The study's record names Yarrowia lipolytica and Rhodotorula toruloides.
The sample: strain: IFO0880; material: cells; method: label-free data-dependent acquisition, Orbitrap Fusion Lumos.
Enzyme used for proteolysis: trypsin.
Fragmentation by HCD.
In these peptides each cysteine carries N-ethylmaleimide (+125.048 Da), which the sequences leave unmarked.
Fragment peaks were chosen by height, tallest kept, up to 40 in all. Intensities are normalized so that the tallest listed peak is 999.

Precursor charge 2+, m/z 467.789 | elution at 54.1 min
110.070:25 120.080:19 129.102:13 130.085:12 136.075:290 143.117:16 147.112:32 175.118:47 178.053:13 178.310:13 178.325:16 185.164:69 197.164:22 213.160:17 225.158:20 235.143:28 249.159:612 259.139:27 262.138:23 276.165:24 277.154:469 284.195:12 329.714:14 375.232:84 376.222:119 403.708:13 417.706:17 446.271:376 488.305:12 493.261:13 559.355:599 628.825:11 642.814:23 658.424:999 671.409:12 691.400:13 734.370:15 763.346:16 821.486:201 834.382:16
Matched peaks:
- Y immonium, 136.075
- y1, 175.118
- internal VI-CO, 185.164
- internal VI, 213.160
- a2, 249.159
- b2-H2O, 259.139
- y2, 276.165
- b2, 277.154
- internal VIA, 284.195
- y6++, 329.714
- y3, 375.232
- b3, 376.222
- y4, 446.271
- y5, 559.355
- y6, 658.424
- y7, 821.486
Proposed peptide: LYVIAVTR (99%)
Modified residues: none
Formula: C44H75N11O11
Calculated mass: 933.5648 Da
Share of listed intensity explained: 91%
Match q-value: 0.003
Protein match: 60S ribosomal protein l23 (FGENESH: predicted gene_9.274, A0A061AUT5)
Protein positions: 38-45
Precursor neutral mass: 933.563 Da